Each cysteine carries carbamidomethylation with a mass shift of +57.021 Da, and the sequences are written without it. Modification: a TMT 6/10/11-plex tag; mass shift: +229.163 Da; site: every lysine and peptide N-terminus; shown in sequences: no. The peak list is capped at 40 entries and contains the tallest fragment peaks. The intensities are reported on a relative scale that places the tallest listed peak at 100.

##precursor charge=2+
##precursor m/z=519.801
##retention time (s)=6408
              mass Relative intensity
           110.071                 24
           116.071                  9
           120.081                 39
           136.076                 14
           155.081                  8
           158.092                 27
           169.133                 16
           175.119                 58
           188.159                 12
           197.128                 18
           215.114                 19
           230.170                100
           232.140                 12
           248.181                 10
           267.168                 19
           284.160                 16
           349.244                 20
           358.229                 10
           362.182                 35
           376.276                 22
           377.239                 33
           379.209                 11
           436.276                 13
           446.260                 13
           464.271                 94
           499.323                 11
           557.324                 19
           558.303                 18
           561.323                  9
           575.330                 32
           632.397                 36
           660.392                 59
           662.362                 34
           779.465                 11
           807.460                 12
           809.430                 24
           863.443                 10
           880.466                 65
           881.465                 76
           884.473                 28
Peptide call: FSPVFGR (near certain, 99%)
Elemental formula: C47[13C]4H76N11[15N]O11
Theoretical neutral mass: 1037.5861 Da
Matched intensity: 67%
Cleavages seen: 6 of 6
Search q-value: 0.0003
Species: Sus scrofa
Peak identities:
imm(F)	120.081
y(1)-17	158.092
internal PV-28	169.133
y(1)	175.119
internal PV	197.128
y(2)-17	215.114
whole tag	230.170
y(2)	232.140
internal SPV	284.160
a(1)	349.244
y(3)-17	362.182
b(1)	377.239
y(3)	379.209
a(2)	436.276
b(2)-18	446.260
b(2)	464.271
y(5)-17	558.303
b(3)	561.323
y(5)	575.330
a(4)	632.397
b(4)	660.392
y(6)	662.362
a(5)	779.465
b(5)	807.460

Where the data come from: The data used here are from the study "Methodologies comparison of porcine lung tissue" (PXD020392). The biological material was derived from Sus scrofa domesticus. The sample: material: lung tissue; tmt mix: control and hydrogen sulfide inhalation lung samples; fraction: fraction 4. Digestion of the proteins employed trypsin. These are HCD spectra acquired on Orbitrap Fusion Lumos.